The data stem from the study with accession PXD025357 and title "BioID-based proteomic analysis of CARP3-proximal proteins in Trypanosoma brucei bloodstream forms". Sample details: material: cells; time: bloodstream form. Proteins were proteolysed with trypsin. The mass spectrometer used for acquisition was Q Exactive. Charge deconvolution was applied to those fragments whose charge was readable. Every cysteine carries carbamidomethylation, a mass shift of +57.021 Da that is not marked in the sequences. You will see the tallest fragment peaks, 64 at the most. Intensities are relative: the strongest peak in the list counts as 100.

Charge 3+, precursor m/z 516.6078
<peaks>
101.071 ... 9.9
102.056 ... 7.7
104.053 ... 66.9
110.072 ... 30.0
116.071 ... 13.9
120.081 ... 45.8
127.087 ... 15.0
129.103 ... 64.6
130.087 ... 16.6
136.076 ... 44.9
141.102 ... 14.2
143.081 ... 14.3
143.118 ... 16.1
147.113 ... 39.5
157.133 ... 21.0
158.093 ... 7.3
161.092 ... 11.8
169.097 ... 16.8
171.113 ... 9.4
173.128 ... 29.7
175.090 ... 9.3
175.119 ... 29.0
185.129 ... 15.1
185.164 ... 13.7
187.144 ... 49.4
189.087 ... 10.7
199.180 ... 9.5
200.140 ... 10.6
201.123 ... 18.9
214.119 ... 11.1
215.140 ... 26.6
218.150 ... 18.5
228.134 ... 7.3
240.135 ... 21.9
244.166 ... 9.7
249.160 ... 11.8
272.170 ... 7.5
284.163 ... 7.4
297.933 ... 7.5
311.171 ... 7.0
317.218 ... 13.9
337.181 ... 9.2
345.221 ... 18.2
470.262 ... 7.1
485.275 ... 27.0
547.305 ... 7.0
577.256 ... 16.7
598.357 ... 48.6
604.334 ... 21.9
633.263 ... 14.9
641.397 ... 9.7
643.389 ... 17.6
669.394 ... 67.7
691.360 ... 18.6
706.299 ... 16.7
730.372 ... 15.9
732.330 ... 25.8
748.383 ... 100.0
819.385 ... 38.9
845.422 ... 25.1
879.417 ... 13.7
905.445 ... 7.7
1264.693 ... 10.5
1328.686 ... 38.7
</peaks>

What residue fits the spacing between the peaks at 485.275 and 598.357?
Measured gap 113.082 versus residue mass 113.084: a match to leucine or isoleucine (L/I).

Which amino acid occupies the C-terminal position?
K, that is, lysine.

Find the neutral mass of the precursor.
The m/z less the proton mass (1.00728), all multiplied by 3, is 1546.802 Da.

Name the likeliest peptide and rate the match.
KADIGIAMGSGTEVAK - 0.99

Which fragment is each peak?
- y8, 748.383
- b7, 669.394
- Imm-M, 104.053
- y1-H2O, 129.103
- b6, 598.357
- y1, 147.113
- b5, 485.275
- y6, 604.334
- y2-NH3, 201.123
- y7, 691.360
- y2, 218.150
- y1-NH3, 130.087
- y8-H2O, 730.372
- y3, 317.218
- y9, 879.417
- b2, 200.140
- a7, 641.397
- y7-H2O++, 337.181
- Imm-E, 102.056
- y5, 547.305

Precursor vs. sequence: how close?
The deviation from the calculated m/z of 516.6081 is -0.6 ppm.

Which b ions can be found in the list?
b2, b5, b6 and b7.

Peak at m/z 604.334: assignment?
The signal at m/z 604.334 corresponds to y6, namely the last 6 residues (GTEVAK), charge 1+.

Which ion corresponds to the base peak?
The ion at m/z 748.383 is y8, corresponding to the last 8 residues (GSGTEVAK), charge 1+.